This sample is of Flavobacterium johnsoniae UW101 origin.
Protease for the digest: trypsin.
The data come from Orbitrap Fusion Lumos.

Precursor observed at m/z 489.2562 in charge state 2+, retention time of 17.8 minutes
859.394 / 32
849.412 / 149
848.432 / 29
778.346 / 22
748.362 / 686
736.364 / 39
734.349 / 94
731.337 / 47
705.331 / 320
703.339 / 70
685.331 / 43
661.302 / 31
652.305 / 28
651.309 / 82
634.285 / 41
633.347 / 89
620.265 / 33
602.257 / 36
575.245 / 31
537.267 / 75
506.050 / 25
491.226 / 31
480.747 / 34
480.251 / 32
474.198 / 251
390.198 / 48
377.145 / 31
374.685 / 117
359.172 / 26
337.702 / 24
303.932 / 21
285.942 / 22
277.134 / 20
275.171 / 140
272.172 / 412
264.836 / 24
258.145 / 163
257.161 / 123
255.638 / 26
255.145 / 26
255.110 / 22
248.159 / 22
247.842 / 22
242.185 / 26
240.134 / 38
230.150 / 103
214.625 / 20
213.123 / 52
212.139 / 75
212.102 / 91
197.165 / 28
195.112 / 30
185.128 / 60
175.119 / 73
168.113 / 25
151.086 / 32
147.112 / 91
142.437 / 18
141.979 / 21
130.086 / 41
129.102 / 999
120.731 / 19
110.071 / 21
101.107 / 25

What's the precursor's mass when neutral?
976.498 Da, calculated as (m/z − 1.00728) × 2.

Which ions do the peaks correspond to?
101.107 (a1) | 129.102 (y1-H2O) | 130.086 (y1-NH3) | 147.112 (y1) | 212.139 (b2-H2O) | 213.123 (b2-NH3) | 230.150 (b2) | 257.161 (y2-H2O) | 258.145 (y2-NH3) | 275.171 (y2) | 359.172 (internal PNF) | 374.685 (y6^2) | 377.145 (internal NFD) | 390.198 (y3) | 474.198 (internal PNFD) | 480.251 (parent-H2O^2) | 480.747 (parent-NH3^2) | 537.267 (y4) | 602.257 (internal PNFDQ) | 634.285 (y5-NH3) | 651.309 (y5) | 685.331 (b6-H2O) | 703.339 (b6) | 731.337 (y6-NH3) | 748.362 (y6) | 849.412 (y7)

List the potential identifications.
KTPNFDQK, probability 99%